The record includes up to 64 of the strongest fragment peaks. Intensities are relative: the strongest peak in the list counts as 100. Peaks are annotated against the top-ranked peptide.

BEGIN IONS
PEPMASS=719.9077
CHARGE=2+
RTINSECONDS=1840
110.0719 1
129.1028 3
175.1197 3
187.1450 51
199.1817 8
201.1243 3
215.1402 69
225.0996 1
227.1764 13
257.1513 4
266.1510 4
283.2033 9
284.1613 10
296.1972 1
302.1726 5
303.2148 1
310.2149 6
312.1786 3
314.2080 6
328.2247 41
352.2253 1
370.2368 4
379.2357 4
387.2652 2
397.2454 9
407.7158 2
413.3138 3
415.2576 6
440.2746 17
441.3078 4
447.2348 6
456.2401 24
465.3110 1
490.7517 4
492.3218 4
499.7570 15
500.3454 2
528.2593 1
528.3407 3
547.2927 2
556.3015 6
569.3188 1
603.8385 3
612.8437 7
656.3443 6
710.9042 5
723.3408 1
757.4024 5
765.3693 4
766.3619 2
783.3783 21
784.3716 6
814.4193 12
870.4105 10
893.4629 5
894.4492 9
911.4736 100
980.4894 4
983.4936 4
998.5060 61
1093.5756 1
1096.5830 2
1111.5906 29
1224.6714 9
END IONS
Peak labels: 911.4736 is y8 | 215.1402 is b2 | 998.5060 is y9 | 187.1450 is a2 | 328.2247 is b3 | 1111.5906 is y10 | 456.2401 is y8(2+) | 440.2746 is y3 | 499.7570 is y9(2+) | 227.1764 is internal-LL | 814.4193 is y7 | 1224.6714 is y11 | 894.4492 is y8-17 | 199.1817 is internal-LL-28 | 612.8437 is y11(2+) | 447.2348 is y8-18(2+) | 314.2080 is internal-LLS | 656.3443 is y5 | 556.3015 is y10(2+) | 310.2149 is b3-18 | 893.4629 is y8-18 | 710.9042 is precursor-18(2+) | 757.4024 is y6 | 490.7517 is y9-18(2+) | 441.3078 is b4 | 980.4894 is y9-18 | 201.1243 is internal-LS | 528.3407 is b5 | 413.3138 is a4 | 129.1028 is y1-18 | 603.8385 is y11-18(2+) | 407.7158 is y7(2+) | 547.2927 is y10-18(2+) | 500.3454 is a5 | 296.1972 is internal-LLS-18 | 569.3188 is y4 | 1093.5756 is y10-18 | 303.2148 is y2 | 110.0719 is immonium H
Rank 1: TLLLSPGTSEHRK
Estimated confidence: almost certain
Other contenders: none
PTMs: none
Mass error: +4.8 ppm
Protein match: Leucine-rich repeat-containing protein 36 (LRRC36, Q1X8D7)
Species: Homo sapiens

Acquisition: Biological source: Homo sapiens. The proteins underwent trypsin digestion. MS2 fragmentation method: HCD.